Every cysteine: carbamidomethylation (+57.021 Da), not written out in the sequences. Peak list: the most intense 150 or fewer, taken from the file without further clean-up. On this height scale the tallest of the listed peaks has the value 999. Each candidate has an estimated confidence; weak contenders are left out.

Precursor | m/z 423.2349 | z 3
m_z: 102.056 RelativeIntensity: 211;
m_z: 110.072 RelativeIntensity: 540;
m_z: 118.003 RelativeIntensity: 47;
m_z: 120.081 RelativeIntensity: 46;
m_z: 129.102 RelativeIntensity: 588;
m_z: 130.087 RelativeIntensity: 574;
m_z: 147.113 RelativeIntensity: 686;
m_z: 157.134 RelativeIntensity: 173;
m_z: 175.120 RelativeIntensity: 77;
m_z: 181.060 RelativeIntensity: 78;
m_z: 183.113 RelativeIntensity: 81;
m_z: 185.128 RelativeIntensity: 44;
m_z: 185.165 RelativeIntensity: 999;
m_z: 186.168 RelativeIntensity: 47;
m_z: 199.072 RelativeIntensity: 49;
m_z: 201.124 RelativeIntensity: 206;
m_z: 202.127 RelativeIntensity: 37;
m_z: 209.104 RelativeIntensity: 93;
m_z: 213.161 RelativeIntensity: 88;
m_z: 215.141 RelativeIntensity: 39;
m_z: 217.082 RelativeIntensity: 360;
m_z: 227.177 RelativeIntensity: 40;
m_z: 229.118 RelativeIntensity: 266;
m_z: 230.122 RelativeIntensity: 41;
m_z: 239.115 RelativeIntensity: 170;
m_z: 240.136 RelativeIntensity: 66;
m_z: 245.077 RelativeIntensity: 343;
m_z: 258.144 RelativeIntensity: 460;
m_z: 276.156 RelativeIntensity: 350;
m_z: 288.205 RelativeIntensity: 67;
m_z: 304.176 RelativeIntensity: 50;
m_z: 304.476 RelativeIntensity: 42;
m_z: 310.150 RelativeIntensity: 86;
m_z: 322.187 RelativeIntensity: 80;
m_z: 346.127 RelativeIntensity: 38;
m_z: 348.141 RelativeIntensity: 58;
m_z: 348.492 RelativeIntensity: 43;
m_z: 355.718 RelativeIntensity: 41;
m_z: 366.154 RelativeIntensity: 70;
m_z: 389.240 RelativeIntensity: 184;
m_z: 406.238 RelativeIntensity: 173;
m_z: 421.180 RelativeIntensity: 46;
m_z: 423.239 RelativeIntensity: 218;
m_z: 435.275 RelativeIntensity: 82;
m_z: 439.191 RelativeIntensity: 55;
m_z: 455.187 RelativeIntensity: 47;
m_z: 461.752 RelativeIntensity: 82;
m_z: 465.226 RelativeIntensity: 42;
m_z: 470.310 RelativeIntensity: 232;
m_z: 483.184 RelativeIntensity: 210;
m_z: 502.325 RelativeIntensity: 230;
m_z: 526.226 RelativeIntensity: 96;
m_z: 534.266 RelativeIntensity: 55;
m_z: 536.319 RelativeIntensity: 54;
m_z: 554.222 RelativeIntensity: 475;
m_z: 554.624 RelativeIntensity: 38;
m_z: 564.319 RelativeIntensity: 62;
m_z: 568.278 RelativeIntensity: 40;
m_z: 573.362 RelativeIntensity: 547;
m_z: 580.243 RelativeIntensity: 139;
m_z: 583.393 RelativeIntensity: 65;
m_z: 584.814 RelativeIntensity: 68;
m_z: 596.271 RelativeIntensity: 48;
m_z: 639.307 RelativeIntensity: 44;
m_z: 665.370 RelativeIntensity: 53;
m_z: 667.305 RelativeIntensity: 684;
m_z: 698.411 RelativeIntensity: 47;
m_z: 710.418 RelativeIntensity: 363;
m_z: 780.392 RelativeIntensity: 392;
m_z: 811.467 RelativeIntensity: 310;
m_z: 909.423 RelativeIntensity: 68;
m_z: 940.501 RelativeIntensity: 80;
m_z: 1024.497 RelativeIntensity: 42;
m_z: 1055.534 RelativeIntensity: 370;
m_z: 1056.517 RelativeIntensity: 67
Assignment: VLDETHALLEK 99%
Modifications: none | Formula: C56H94N14O19 | Theoretical neutral mass: 1266.6820 Da | Precursor error: +0.7 ppm | Matched intensity: 72% | Backbone bonds with an ion: 9 of 10 | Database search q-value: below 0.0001 | Source protein: Pyruvate decarboxylase (BJF96_g10023, A0A2J8D0J1) | Organism: Verticillium dahliae | Measured neutral mass: 1266.683 Da
Peak labels:
m/z 147.113: y1+
m/z 276.156: y2+
m/z 389.240: y3+
m/z 502.325: y4+
m/z 573.362: y5+
m/z 710.418: y6+
m/z 355.718: y6++
m/z 811.467: y7+
m/z 406.238: y7++
m/z 1055.534: y9+
m/z 584.814: y10++
m/z 213.161: b2+
m/z 129.102: y1-H2O+
m/z 130.087: y1-NH3+
m/z 258.144: y2-H2O+
m/z 461.752: y8-H2O++
m/z 185.165: a2+
m/z 157.134: int. AL-CO
m/z 185.128: int. AL
m/z 201.124: int. LD-CO
m/z 209.104: int. HA
m/z 217.082: int. DE-CO
m/z 227.177: int. LL
m/z 229.118: int. LD
m/z 239.115: int. TH
m/z 245.077: int. DE
m/z 310.150: int. THA
m/z 322.187: int. HAL
m/z 346.127: int. DET
m/z 423.239: int. THAL
m/z 435.275: int. HALL
m/z 439.191: int. ETHA
m/z 483.184: int. DETH
m/z 102.056: E immonium
m/z 110.072: H immonium
m/z 186.168: a2+ 13C
m/z 202.127: int. LD-CO 13C
m/z 230.122: int. LD 13C

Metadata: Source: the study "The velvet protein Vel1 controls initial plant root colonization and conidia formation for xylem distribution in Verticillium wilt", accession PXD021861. In terms of species, the sample is from Verticillium dahliae JR2. Enzyme used for proteolysis: trypsin. Instrument of acquisition: Q Exactive HF. Peaks come from MaxQuant's processed lists, in which most multiply charged fragments are given as 1+.